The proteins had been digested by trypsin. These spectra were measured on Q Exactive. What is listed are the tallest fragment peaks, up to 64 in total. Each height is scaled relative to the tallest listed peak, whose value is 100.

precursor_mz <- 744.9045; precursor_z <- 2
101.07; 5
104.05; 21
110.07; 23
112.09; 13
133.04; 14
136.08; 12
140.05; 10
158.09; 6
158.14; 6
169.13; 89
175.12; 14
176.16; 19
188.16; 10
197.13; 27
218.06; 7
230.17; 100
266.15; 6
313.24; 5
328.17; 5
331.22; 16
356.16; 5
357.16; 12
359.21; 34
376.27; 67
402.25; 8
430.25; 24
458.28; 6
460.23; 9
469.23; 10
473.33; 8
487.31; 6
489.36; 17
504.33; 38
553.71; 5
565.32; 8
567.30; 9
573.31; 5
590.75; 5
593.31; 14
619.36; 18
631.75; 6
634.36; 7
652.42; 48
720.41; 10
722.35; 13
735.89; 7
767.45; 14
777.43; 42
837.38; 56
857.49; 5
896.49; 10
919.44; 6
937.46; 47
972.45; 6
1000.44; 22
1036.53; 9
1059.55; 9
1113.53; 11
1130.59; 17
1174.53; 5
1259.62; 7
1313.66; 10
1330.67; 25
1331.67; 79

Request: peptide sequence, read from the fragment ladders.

A neutral mass of 1487.794 Da follows from the precursor at m/z 744.9045 with charge 2+.

From the C-terminus, the y series, with water plus one proton (19.018) as its origin:
y1 376.27: +357.25 = K(+229.16)
y2 489.36: +113.09 = L/I
y3 652.42: +163.06 = Y
y4 767.45: +115.03 = D
y5 896.49: +129.04 = E
y6 1059.55: +163.06 = Y
y7 1130.59: +71.04 = A
Gap between the last y ion and the whole peptide (MH+): 358.21 = E with the terminal +229.16

b ladder, starting at 1.007 for a proton, read from the N-terminus:
b1 359.21: +358.20 = E with the terminal +229.16
b2 430.25: +71.04 = A
b3 593.31: +163.06 = Y
b4 722.35: +129.04 = E
b5 837.38: +115.03 = D
b6 1000.44: +163.06 = Y
b7 1113.53: +113.09 = L/I
MH+ less water exceeds the last b ion by 357.26, corresponding to K(+229.16)

With a calculated mass of 1487.791 Da, [+229.1629]-EAYEDYLK[+229.1629] is the matched peptide. The steps do not tell L from I, so the letters chosen there are not shown by the ladders.

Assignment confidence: high
Annotated peaks: 376.27: y1+, 489.36: y2+, 652.42: y3+, 767.45: y4+, 896.49: y5+, 1059.55: y6+, 1130.59: y7+, 359.21: b1+, 430.25: b2+, 593.31: b3+, 722.35: b4+, 837.38: b5+, 1000.44: b6+, 1113.53: b7+, 331.22: a1+, 402.25: a2+, 565.32: a3+, 972.45: a6+, 735.89: precursor-H2O++, 136.08: imm Y, 230.17: cleaved tag